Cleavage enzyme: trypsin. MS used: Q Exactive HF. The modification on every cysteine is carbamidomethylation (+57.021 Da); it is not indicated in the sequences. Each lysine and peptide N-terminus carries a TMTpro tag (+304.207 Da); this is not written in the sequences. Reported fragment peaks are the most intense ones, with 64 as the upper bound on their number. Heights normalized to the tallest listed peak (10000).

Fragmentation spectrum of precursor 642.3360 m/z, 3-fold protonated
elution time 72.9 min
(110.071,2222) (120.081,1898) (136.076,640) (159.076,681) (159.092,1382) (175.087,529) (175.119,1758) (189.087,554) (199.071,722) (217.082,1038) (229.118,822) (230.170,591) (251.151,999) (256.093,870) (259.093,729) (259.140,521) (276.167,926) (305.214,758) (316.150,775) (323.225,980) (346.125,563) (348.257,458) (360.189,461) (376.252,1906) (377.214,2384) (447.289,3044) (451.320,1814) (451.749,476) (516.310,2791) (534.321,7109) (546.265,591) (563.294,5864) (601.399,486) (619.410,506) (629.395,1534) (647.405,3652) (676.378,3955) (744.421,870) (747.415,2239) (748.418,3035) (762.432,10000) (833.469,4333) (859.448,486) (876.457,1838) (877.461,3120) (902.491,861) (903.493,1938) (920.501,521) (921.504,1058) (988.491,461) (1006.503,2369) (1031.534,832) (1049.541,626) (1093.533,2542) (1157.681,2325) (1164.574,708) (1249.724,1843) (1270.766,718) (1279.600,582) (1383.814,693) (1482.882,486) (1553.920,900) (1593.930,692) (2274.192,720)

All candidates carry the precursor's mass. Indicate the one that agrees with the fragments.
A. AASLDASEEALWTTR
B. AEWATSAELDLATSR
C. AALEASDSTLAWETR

A, sequence AASLDASEEALWTTR.

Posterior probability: 99%
Matched peaks: 175.119 -> y1, 276.167 -> y2, 377.214 -> y3, 563.294 -> y4, 676.378 -> y5, 747.415 -> y6, 876.457 -> y7, 376.252 -> b1, 447.289 -> b2, 534.321 -> b3, 647.405 -> b4, 762.432 -> b5, 833.469 -> b6, 920.501 -> b7, 1049.541 -> b8, 259.140 -> y2-17, 360.189 -> y3-17, 546.265 -> y4-17, 516.310 -> b3-18, 629.395 -> b4-18, 744.421 -> b5-18, 902.491 -> b7-18, 1031.534 -> b8-18, 348.257 -> a1, 619.410 -> a4, 159.076 -> internal AS, 189.087 -> internal SE-28, 199.071 -> internal SE-18, 217.082 -> internal SE, 229.118 -> internal LD, 259.093 -> internal EE, 316.150 -> internal SLD, 346.125 -> internal SEE, 159.092 -> imm W, 305.214 -> tag ion